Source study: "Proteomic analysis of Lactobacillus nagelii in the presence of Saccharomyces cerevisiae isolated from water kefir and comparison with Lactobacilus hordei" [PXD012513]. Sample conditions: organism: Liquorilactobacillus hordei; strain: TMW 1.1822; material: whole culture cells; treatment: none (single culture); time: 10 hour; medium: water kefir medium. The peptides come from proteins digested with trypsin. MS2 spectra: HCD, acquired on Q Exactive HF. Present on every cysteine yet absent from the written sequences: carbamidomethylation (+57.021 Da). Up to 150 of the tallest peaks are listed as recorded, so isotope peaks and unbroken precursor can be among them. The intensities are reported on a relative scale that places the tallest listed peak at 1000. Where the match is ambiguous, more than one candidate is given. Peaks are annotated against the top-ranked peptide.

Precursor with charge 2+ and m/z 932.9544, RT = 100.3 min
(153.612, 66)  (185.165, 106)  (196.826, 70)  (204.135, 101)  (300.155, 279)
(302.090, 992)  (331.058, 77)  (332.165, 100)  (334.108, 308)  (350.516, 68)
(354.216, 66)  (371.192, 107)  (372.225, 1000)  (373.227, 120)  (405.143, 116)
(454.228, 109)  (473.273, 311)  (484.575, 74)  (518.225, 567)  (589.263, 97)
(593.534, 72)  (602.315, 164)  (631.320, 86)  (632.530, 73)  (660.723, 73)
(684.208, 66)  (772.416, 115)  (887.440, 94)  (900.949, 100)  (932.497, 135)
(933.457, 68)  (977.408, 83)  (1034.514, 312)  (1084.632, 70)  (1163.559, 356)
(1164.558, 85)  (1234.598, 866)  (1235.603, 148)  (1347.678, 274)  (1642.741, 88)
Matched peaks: y(2) +GK at 204.135; y(4) +PA at 372.225; y(5) +T at 473.273; y(6) +E at 602.315; y(8) +GL at 772.416; y(9) +D at 887.440; y(10) +F at 1034.514; y(11) +E at 1163.559; y(12) +A at 1234.598; y(13) +I at 1347.678; b(3) +LAD at 300.155; b(4) +A at 371.192; b(5) +M(+15.99) at 518.225; b(6) +I at 631.320; y(4)-H2O at 354.216; b(5)-CH4SO at 454.228; parent-CH4SO²⁺ at 900.949; internal AM(+15.99)I at 332.165; internal DAM(+15.99) at 334.108; internal ADAM(+15.99) at 405.143; y(4) M+1 at 373.227; y(11) M+1 at 1164.558; y(12) M+1 at 1235.603
Candidates:
* LADAM(+15.99)IAEFDGLETPAGK (99%)
Chemical formula: C81H129N19O29S
Monoisotopic mass: 1863.8924 Da
Precursor error: +1.0 ppm
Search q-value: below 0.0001
Source protein: Peptidase M13 (BSQ49_11725, A0A3Q8CTP1)
Residues: 517-534
Species: Liquorilactobacillus hordei
Observed mass: 1863.894 Da
Stretches of unproven order: L1-D3, G11-L12, P15-A16, G17-K18